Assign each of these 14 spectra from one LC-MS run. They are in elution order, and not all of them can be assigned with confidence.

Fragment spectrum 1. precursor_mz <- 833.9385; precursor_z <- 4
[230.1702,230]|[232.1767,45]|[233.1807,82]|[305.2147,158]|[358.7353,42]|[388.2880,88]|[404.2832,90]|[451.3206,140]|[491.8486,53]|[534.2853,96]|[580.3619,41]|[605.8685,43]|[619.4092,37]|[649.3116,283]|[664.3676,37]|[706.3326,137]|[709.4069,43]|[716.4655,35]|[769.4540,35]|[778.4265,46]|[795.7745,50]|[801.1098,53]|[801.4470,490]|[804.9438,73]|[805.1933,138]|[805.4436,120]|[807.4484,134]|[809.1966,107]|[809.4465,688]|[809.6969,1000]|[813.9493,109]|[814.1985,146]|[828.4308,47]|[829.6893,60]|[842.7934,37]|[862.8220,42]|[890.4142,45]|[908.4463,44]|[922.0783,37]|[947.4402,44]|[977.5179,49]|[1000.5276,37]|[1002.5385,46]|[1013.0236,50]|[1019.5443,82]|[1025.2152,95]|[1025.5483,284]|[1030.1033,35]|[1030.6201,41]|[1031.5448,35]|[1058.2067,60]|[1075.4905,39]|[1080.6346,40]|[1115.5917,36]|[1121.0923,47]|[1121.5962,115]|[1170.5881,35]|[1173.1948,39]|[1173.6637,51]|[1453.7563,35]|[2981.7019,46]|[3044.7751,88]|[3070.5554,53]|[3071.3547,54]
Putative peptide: (tmtpro)-NDDGPSGQTSESLK(tmtpro)K(tmtpro)S(ph)EEK(tmtpro)
Est. probability: 98%
Also possible: none
Fragment assignments:
  809.6969 prec-H3PO4++++ 13C
  809.4465 prec-H3PO4++++
  649.3116 b3
  305.2147 tag ion
  451.3206 y1
  706.3326 b4
  534.2853 b2
  829.6893 prec-NH3++++
  1013.0236 b14++
  778.4265 y4-H3PO4
  890.4142 b6
  947.4402 b7
  605.8685 y5-H3PO4++
  709.4069 y3
  580.3619 y2
  1080.6346 y11-H3PO4++
  1075.4905 b8
  922.0783 y8-H3PO4++

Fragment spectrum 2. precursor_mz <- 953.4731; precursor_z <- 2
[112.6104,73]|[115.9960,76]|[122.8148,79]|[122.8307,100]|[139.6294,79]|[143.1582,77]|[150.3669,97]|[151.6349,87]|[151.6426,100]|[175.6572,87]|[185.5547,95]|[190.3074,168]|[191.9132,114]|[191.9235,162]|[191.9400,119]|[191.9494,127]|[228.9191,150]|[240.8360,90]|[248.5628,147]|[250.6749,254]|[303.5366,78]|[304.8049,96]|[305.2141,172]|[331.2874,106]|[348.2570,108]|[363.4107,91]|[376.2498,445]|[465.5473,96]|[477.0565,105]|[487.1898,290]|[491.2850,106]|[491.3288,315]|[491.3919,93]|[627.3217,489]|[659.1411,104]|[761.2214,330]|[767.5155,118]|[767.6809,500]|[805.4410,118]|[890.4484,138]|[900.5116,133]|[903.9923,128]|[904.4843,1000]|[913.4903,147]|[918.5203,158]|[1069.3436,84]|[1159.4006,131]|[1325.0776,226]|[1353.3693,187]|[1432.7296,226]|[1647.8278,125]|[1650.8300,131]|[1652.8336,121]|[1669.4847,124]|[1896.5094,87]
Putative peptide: (tmtpro)-APSASSLPPS(ph)PGPNSR
Est. probability: 90%
Also possible: none
Fragment assignments:
  904.4843 prec-H3PO4++
  627.3217 y6
  376.2498 b1
  1432.7296 y15-H3PO4
  305.2141 tag ion
  918.5203 b7
  890.4484 y9-H3PO4
  900.5116 b7-H2O
  805.4410 b6
  348.2570 a1

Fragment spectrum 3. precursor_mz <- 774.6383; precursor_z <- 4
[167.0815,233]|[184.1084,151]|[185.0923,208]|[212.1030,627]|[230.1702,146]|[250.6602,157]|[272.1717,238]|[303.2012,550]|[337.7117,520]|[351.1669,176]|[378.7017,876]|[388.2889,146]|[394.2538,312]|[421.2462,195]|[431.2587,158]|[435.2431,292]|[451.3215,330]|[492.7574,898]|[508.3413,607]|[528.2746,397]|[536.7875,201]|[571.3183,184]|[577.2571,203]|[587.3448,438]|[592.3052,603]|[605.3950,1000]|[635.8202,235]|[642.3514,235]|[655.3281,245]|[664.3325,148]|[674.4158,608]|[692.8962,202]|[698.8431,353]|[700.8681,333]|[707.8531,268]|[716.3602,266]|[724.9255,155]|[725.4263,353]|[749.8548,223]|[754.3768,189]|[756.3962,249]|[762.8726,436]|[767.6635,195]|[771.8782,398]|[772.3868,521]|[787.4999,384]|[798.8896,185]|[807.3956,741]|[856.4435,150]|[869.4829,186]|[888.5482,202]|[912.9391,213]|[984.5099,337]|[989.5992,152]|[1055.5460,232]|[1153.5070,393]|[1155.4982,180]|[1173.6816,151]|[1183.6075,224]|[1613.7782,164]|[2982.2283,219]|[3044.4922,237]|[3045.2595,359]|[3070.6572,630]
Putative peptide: (tmtpro)-EHANIDAQSGSQAPNPSTTIS(ph)PGK(tmtpro)
Est. probability: 99%
Also possible: none
Fragment assignments:
  605.3950 y3
  492.7574 b6++
  378.7017 b4++
  807.3956 b13++
  212.1030 internal PN
  674.4158 y4-H3PO4
  508.3413 y2
  592.3052 b8++
  303.2012 y3++
  772.3868 y4
  337.7117 y4-H3PO4++
  587.3448 y9-H3PO4++
  762.8726 b12-H2O++
  771.8782 b12++
  528.2746 b7++
  787.4999 y5-H3PO4
  698.8431 b11-H2O++
  984.5099 b6
  451.3215 y1
  394.2538 y5-H3PO4++
  435.2431 b5++
  707.8531 b11++
  756.3962 b4
  655.3281 b10-H2O++
  635.8202 b9++
  642.3514 b3
  167.0815 internal PS-H2O
  1055.5460 b7
  1183.6075 b8
  912.9391 b15++
  185.0923 internal PS
  692.8962 y11-H3PO4++
  888.5482 y6-H3PO4
  754.3768 y4-H2O
  869.4829 b5
  798.8896 b13-NH3++
  571.3183 b2
  1613.7782 b13
  989.5992 y7-H3PO4
  184.1084 internal PN-CO
  1173.6816 y9-H3PO4
  664.3325 b10++

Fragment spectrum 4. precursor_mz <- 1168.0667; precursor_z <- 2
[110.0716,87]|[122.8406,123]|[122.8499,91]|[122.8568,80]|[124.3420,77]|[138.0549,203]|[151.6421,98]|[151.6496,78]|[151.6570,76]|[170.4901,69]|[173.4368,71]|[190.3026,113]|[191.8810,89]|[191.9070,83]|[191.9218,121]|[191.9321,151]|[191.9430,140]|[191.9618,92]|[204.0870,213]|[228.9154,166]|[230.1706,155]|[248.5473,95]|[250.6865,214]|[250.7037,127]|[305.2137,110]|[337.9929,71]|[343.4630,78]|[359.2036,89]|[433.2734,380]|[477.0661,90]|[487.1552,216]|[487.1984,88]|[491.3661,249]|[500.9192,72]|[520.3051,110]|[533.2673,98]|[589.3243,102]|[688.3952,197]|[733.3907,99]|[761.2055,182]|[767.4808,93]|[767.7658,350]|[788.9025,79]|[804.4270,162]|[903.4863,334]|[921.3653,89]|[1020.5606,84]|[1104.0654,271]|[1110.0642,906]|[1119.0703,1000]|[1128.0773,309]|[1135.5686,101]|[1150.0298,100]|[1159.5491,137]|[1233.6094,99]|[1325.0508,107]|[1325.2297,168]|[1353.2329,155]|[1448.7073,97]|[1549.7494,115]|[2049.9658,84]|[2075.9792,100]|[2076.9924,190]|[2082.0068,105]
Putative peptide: (tmtpro)-QSS(ph)VTSQSQDVASLSSPSR
Est. probability: 95%
Also possible: none
Fragment assignments:
  1119.0703 prec-H3PO4++
  433.2734 b1
  903.4863 y9
  688.3952 b4-H3PO4
  804.4270 y8
  1159.5491 prec-NH3++
  1549.7494 y15
  305.2137 tag ion
  520.3051 b2
  589.3243 b3-H3PO4
  1233.6094 y12
  733.3907 y7
  533.2673 y5
  1448.7073 y14
  359.2036 y3

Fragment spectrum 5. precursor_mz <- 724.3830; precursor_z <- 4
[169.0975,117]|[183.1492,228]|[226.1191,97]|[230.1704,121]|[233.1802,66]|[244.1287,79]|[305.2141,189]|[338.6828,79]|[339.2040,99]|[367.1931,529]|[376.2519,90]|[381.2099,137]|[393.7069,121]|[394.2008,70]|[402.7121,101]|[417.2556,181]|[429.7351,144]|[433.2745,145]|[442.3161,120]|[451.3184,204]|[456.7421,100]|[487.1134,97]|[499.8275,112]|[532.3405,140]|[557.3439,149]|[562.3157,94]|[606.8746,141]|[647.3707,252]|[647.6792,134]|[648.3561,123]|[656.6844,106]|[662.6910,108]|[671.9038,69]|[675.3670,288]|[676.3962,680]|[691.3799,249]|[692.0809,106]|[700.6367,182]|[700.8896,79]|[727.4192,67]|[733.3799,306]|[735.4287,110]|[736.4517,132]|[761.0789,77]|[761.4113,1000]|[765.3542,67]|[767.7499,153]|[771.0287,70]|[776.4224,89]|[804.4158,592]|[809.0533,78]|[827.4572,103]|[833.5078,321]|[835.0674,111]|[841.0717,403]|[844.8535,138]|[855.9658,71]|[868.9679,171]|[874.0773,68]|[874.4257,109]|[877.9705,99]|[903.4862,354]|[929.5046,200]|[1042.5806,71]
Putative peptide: (tmtpro)-GGIDNPAITS(ph)DQEVDDK(tmtpro)K(tmtpro)
Est. probability: 85%
Also possible: (tmtpro)-GGIDNPAIT(ph)SDQEVDDK(tmtpro)K(tmtpro) - 15%
Positional isomers that this scan does not fully resolve.
Fragment assignments (best match):
  761.4113 b5
  647.3707 b4
  451.3184 y1
  929.5046 b7
  305.2141 tag ion
  557.3439 y4++
  606.8746 y5++
  532.3405 b3
  442.3161 y2++
  499.8275 y3++
  735.4287 y7++
  827.4572 y9-H3PO4++
  877.9705 y10-H3PO4++
  1042.5806 b8

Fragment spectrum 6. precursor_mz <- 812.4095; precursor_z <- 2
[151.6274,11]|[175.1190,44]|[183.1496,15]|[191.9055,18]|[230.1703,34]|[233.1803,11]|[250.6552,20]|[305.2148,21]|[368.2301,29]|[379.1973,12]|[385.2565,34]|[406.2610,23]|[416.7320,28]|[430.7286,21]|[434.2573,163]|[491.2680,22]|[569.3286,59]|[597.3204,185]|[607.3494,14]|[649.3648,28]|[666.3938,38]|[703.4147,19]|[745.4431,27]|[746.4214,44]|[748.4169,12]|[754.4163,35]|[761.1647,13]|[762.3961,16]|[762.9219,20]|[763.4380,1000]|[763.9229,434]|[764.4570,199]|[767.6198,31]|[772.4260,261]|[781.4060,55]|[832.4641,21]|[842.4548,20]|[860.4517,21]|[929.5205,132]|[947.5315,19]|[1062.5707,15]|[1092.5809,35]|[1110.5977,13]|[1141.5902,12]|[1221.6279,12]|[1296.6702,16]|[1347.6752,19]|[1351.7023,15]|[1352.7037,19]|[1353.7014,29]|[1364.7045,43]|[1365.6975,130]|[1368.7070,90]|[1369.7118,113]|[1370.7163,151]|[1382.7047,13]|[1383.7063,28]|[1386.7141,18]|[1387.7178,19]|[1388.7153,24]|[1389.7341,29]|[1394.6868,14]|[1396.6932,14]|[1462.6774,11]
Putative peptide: (tmtpro)-EYPS(ph)PPPSPLR
Est. probability: 99%
Also possible: none
Fragment assignments:
  597.3204 b2
  434.2573 b1
  929.5205 y9-H3PO4
  569.3286 a2
  175.1190 y1
  746.4214 y7-NH3
  666.3938 y6
  1092.5809 y10-H3PO4
  385.2565 y3
  368.2301 y3-NH3
  649.3648 y6-NH3
  745.4431 y7-H2O
  406.2610 a1
  860.4517 b5-H3PO4
  305.2148 tag ion
  832.4641 y8-H3PO4
  1141.5902 b8-H3PO4
  379.1973 internal PPPS

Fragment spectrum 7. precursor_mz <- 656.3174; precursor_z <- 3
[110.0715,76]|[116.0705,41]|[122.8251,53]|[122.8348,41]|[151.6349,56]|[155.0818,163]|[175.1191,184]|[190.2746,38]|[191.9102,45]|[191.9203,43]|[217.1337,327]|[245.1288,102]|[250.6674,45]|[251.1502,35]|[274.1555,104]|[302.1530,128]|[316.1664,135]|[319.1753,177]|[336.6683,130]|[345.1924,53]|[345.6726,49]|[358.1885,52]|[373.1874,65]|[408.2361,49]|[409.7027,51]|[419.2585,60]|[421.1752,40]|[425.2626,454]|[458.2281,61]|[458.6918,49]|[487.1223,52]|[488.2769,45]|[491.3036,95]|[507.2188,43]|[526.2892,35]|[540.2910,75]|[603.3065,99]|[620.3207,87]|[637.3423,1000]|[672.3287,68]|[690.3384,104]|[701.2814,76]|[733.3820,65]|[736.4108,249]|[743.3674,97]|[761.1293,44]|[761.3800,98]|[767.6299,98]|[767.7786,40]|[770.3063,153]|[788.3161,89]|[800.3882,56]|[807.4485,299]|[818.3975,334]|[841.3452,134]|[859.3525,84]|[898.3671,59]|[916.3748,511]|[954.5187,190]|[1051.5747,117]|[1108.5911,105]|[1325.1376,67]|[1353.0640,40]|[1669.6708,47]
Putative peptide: (tmtpro)-NS(ph)DSAGPFAVPDHLR
Est. probability: 99%
Also possible: none
Fragment assignments:
  637.3423 y5
  916.3748 b6
  425.2626 y3
  818.3975 b6-H3PO4
  217.1337 internal PF-CO
  807.4485 y7
  736.4108 y6
  954.5187 y8
  175.1191 y1
  319.1753 y5++
  155.0818 internal GP
  770.3063 b4-H2O
  316.1664 internal PFA
  841.3452 b5-H2O
  302.1530 internal GPF
  1051.5747 y9
  1108.5911 y10
  690.3384 b4-H3PO4
  245.1288 internal PF
  603.3065 b3-H3PO4
  761.3800 b5-H3PO4
  788.3161 b4
  620.3207 y5-NH3
  859.3525 b5
  110.0715 imm H
  701.2814 b3
  540.2910 y4
  373.1874 internal AGPF
  419.2585 b1
  898.3671 b6-H2O
  408.2361 y3-NH3
  488.2769 b2-H3PO4
  526.2892 y9++
  251.1502 internal HL

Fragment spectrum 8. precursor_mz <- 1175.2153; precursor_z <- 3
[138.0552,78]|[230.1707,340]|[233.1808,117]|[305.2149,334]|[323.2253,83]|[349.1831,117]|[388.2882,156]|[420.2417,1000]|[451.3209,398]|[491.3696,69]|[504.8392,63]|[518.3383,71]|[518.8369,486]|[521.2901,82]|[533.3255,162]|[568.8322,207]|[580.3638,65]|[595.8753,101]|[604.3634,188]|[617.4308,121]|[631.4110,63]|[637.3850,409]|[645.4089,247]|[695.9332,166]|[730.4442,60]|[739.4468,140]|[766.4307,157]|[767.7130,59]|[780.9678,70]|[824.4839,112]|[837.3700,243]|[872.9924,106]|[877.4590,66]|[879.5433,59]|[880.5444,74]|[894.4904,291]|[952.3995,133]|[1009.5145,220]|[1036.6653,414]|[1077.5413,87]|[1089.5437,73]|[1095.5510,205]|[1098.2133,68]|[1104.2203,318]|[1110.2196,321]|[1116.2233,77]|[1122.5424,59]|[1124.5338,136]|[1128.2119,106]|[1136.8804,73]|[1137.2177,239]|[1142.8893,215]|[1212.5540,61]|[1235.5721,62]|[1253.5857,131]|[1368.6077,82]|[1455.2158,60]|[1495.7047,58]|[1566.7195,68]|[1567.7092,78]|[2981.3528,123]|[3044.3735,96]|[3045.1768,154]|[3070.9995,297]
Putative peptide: (tmtpro)-NLAK(tmtpro)PGVTS(ph)TSDS(ph)EDEDDQEGEK(tmtpro)
Est. probability: 15%
Also possible: (tmtpro)-NLAK(tmtpro)PGVTSTS(ph)DS(ph)EDEDDQEGEK(tmtpro) - 15%; (tmtpro)-NLAK(tmtpro)PGVTS(ph)TS(ph)DSEDEDDQEGEK(tmtpro) - 15%; (tmtpro)-NLAK(tmtpro)PGVT(ph)STSDS(ph)EDEDDQEGEK(tmtpro) - 10%
Positional isomers that this scan does not fully resolve.
Fragment assignments (best match):
  637.3850 y3
  451.3209 y1
  305.2149 tag ion
  894.4904 y5
  1009.5145 y6
  766.4307 y4
  1124.5338 y7
  1253.5857 y8
  617.4308 internal LAK(tmtpro)
  872.9924 b11++
  1368.6077 y9
  518.3383 b4++
  877.4590 y5-NH3
  580.3638 y2
  1235.5721 y8-H2O

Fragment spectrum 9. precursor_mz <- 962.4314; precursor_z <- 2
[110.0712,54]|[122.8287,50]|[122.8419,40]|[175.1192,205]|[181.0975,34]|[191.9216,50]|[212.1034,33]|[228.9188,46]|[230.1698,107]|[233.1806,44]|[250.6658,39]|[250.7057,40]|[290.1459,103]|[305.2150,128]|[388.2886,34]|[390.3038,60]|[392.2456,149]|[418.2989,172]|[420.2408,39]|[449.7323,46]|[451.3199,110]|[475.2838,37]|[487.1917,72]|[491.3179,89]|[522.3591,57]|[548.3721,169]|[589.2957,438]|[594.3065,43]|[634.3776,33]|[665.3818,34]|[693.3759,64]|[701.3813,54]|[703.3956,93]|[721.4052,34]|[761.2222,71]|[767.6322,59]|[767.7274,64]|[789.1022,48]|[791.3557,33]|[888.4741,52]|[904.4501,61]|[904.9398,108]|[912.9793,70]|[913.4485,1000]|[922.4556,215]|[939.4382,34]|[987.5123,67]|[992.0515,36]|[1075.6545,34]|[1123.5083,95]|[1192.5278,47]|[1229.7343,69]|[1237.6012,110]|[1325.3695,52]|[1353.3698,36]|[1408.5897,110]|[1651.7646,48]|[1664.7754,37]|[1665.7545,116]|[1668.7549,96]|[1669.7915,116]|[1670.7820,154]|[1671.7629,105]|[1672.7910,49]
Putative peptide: (tmtpro)-ISES(ph)GQFSDGLEDR
Est. probability: 99%
Also possible: none
Fragment assignments:
  913.4485 prec-H3PO4++
  589.2957 y5
  175.1192 y1
  418.2989 b1
  305.2150 tag ion
  1237.6012 b9-H3PO4
  1408.5897 y13-H3PO4
  290.1459 y2
  1123.5083 y10
  703.3956 b4-H3PO4
  390.3038 a1
  888.4741 b6-H3PO4
  1651.7646 b13-H3PO4
  1192.5278 y11-H3PO4
  791.3557 y7
  634.3776 b3

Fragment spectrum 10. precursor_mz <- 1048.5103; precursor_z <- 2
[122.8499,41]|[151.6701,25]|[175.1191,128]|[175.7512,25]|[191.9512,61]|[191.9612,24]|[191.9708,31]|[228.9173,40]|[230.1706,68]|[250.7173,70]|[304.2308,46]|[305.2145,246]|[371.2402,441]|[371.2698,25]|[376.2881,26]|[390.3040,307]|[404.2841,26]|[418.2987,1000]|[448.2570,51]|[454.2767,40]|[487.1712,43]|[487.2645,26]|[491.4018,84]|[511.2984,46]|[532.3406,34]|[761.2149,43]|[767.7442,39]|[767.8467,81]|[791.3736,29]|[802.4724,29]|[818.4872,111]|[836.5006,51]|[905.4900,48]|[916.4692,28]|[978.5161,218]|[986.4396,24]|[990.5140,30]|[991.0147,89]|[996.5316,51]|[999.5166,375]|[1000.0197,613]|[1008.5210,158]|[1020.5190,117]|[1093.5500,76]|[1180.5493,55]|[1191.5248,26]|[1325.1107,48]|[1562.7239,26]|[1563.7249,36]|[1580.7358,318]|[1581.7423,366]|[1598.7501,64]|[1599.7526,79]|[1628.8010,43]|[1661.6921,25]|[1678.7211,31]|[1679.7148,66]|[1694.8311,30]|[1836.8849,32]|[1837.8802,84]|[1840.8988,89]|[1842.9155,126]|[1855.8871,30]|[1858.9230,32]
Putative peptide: (tmtpro)-LPSTSDDC(cam)PPIGT(ph)PVR
Est. probability: 99%
Also possible: none
Fragment assignments:
  418.2987 b1
  1000.0197 prec-H3PO4++ 13C
  371.2402 y3
  999.5166 prec-H3PO4++
  1581.7423 y15-H3PO4 13C
  1580.7358 y15-H3PO4
  390.3040 a1
  305.2145 tag ion
  978.5161 y9-H3PO4
  175.1191 y1
  1020.5190 b7
  818.4872 y8-H3PO4
  1093.5500 y10-H3PO4
  1180.5493 b8
  905.4900 b6
  511.2984 y5-H3PO4
  454.2767 y4-H3PO4
  1678.7211 y15
  916.4692 y8
  1191.5248 y10
  1661.6921 y15-NH3

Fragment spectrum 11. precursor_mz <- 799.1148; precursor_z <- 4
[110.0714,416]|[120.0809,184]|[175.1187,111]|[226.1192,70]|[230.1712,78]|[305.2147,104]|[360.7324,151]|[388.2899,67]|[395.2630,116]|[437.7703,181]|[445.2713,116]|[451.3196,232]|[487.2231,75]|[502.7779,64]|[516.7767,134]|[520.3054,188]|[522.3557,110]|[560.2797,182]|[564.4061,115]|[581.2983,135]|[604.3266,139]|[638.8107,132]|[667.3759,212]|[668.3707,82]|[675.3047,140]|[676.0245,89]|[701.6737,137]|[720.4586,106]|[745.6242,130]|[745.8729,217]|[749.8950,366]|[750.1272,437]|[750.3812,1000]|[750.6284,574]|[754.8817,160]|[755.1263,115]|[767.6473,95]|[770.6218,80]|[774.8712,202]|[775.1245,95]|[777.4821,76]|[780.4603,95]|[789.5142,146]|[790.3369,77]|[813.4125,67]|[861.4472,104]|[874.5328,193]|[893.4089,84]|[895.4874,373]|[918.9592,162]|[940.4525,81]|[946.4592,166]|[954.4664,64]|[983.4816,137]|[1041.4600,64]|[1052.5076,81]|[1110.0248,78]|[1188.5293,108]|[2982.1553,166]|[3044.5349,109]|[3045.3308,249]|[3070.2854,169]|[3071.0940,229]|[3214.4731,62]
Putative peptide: (tmtpro)-SQFLDHEDTK(tmtpro)FS(ph)LS(ph)DDQQER
Est. probability: 70%
Also possible: (tmtpro)-SQFLDHEDT(ph)K(tmtpro)FSLS(ph)DDQQER - 15%; (tmtpro)-SQFLDHEDT(ph)K(tmtpro)FS(ph)LSDDQQER - 15%
Positional isomers that this scan does not fully resolve.
Fragment assignments (best match):
  110.0714 imm H
  895.4874 b5
  667.3759 b3
  520.3054 b2
  120.0809 imm F
  560.2797 y4
  675.3047 y5
  581.2983 b7++
  516.7767 b6++
  638.8107 b8++
  175.1187 y1
  305.2147 tag ion
  780.4603 b4
  790.3369 y6

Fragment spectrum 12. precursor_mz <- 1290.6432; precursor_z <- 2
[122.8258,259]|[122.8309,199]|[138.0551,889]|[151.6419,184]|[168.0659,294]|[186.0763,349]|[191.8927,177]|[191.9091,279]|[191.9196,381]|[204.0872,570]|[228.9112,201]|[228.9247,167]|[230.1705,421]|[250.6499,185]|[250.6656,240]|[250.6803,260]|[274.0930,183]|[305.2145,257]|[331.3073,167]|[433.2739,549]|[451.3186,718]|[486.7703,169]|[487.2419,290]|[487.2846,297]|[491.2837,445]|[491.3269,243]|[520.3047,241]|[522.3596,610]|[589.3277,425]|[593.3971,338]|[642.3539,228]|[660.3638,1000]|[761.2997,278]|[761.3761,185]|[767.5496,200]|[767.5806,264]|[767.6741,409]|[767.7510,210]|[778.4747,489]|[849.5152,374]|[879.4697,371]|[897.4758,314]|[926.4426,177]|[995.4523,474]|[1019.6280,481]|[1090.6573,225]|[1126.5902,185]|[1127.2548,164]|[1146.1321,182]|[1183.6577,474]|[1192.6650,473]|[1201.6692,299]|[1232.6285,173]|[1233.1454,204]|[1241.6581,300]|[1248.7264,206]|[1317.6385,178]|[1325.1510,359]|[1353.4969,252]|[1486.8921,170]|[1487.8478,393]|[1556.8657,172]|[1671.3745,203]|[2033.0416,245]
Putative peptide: (tmtpro)-QSS(ph)APAS(ph)PAASAAGLAGQAAK(tmtpro)
Est. probability: 98%
Also possible: none
Fragment assignments:
  660.3638 b4-H3PO4
  451.3186 y1
  522.3596 y2
  433.2739 b1
  778.4747 y5
  1019.6280 y8
  995.4523 b7-H3PO4
  589.3277 b3-H3PO4
  1487.8478 y14
  849.5152 y6
  593.3971 y3
  1241.6581 prec-H3PO4++
  305.2145 tag ion
  520.3047 b2
  1090.6573 y9
  1248.7264 y11
  926.4426 b6
  1556.8657 y15-H3PO4

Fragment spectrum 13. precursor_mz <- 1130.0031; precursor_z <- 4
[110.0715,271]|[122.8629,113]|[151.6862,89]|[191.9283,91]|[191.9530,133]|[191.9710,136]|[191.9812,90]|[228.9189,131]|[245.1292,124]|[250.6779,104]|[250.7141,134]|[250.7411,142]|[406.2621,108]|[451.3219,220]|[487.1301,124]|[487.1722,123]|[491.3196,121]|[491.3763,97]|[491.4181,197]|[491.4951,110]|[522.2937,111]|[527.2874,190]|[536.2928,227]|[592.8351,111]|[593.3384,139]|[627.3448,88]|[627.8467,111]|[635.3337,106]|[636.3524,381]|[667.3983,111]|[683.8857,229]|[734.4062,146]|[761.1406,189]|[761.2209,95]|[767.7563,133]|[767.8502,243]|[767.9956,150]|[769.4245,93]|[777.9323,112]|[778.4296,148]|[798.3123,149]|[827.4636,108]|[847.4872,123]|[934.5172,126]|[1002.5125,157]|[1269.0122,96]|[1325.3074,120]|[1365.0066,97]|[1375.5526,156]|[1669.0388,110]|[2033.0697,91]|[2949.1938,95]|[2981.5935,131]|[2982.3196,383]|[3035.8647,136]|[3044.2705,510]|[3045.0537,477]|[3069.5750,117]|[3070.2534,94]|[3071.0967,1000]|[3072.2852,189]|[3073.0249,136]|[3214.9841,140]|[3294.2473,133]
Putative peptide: (tmtpro)-SENVLSHLS(ph)LTSVPNGFHEDGPGGSGGDDEDDEDTDK(tmtpro)
Est. probability: 75%
Also possible: (tmtpro)-SENVLSHLSLTS(ph)VPNGFHEDGPGGSGGDDEDDEDTDK(tmtpro) - 10%
Positional isomers that this scan does not fully resolve.
Fragment assignments (best match):
  110.0715 imm H
  683.8857 b10-H3PO4++
  536.2928 b7++
  451.3219 y1
  527.2874 b7-H2O++
  778.4296 b12-H3PO4++ 13C
  734.4062 b4
  593.3384 b8++ 13C
  934.5172 b6
  847.4872 b5
  777.9323 b12-H3PO4++
  592.8351 b8++
  667.3983 y3
  627.8467 b9-H3PO4++ 13C
  827.4636 b13-H3PO4++
  635.3337 b3
  1269.0122 y22-H2O++
  627.3448 b9-H3PO4++

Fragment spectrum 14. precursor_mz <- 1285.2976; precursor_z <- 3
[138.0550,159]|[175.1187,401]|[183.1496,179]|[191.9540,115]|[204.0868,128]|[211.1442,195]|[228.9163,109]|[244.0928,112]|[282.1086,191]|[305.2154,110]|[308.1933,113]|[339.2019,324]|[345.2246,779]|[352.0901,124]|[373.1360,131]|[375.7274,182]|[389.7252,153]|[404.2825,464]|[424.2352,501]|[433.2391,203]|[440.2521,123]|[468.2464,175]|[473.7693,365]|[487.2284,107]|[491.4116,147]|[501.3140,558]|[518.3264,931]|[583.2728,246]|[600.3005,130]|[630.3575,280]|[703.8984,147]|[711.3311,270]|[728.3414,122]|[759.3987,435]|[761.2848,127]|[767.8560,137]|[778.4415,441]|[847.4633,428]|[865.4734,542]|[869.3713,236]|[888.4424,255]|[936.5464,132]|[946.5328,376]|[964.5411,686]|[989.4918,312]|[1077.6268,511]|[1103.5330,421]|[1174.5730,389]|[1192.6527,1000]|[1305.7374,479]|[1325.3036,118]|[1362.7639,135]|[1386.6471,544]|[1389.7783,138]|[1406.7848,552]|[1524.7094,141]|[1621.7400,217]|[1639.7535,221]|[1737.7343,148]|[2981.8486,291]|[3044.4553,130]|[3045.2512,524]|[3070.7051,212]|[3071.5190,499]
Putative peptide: (tmtpro)-VNPYSVIDITPLQEDQPSS(ph)PDANTEEEGVGLR
Est. probability: 85%
Also possible: none
Fragment assignments:
  1192.6527 b8
  518.3264 b2
  345.2246 y3
  964.5411 b6
  501.3140 y5
  1406.7848 b10
  1386.6471 y13
  865.4734 b5
  1077.6268 b7
  1305.7374 b9
  404.2825 b1
  778.4415 b4
  759.3987 y7
  847.4633 b5-H2O
  1103.5330 y10
  175.1187 y1
  1174.5730 y11
  946.5328 b6-H2O
  339.2019 internal PLQ
  989.4918 y9
  630.3575 y6
  711.3311 internal PLQEDQ
  888.4424 y8
  583.2728 internal PLQED
  869.3713 y16++
  1639.7535 y16-H3PO4
  211.1442 internal PL
  183.1496 internal PL-CO
  468.2464 internal PLQE
  1737.7343 y16
  936.5464 a6
  373.1360 internal QED
  352.0901 internal PSS(ph)
  440.2521 internal TPLQ
  728.3414 y14-H3PO4++
  244.0928 internal DQ
  305.2154 tag ion

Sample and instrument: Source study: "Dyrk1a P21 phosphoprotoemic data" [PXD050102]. Material from Mus musculus was analysed. Sample details: material: whole brain; time: postnatal day 21; extract: phosphopeptide immunoaffinity enrichment. The sample was digested using trypsin. Instrument used: Orbitrap Fusion. Fragmentation used: HCD.